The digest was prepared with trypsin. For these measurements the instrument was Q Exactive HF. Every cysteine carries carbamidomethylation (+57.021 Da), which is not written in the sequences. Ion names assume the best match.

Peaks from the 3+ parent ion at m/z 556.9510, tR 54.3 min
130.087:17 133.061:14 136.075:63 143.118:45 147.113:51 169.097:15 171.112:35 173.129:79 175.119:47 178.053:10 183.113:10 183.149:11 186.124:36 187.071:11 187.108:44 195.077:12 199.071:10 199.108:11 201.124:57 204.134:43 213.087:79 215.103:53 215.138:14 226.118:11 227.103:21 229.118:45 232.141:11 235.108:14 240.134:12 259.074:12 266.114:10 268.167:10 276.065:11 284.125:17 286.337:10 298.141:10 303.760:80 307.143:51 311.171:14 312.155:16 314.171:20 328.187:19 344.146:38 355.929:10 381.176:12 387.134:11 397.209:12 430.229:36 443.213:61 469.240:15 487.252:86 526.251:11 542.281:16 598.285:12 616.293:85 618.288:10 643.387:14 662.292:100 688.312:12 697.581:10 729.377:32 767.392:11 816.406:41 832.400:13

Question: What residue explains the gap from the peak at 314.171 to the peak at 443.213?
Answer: The spacing of 129.042 matches glutamate (E), whose residue mass is 129.043.

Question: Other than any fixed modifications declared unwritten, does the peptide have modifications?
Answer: No modification to report.

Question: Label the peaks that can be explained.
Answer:
| m/z | ion |
|---|---|
| 147.11 | y1 +K |
| 204.13 | y2 +G |
| 430.23 | y4 +PE |
| 487.25 | y5 +G |
| 616.29 | y6 +E |
| 729.38 | y7 +I |
| 816.41 | y8 +S |
| 215.10 | b2 +VD |
| 314.17 | b3 +V |
| 443.21 | b4 +E |
| 542.28 | b5 +V |
| 130.09 | y1-NH3 |
| 186.12 | y2-H2O |
| 469.24 | y5-H2O |
| 598.29 | y6-H2O |
| 187.11 | a2 |
| 266.11 | internal EGP-H2O |
| 284.13 | internal EGP |
| 312.16 | internal VPD |
| 328.19 | internal VEV |
| 344.15 | internal DVE |
| 397.21 | internal IEGP |

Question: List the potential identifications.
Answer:
  VDVEVPDVSIEGPEGK - confident, 99%

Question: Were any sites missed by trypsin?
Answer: Zero.

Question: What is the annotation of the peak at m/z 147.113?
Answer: The peak at m/z 147.113 is assigned to y1, which represents the last residue (K), charge 1+.

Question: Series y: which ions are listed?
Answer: y1, y2, y4, y5, y6, y7 and y8.